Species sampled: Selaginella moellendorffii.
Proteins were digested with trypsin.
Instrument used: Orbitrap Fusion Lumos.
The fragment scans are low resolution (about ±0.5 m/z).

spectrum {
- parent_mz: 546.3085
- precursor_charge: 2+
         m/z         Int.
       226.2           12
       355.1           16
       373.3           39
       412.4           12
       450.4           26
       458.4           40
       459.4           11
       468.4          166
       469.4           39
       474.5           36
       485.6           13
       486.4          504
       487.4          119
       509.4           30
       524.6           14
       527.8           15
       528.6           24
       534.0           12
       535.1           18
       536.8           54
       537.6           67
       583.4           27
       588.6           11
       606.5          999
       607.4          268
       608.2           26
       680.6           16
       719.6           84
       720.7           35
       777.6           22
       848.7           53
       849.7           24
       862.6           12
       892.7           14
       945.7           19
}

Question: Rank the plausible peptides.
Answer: {"GSVELPPPPAK": 0.99}

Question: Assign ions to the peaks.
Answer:
412.4: y(4)
606.5: y(6)
719.6: y(7)
848.7: y(8)
474.5: y(9)^2
373.3: b(4)
486.4: b(5)
583.4: b(6)
777.6: b(8)
226.2: b(3)-H2O
468.4: b(5)-H2O
458.4: a(5)
537.6: prec-H2O^2
487.4: b(5) M+1
607.4: y(6) M+1
720.7: y(7) M+1
849.7: y(8) M+1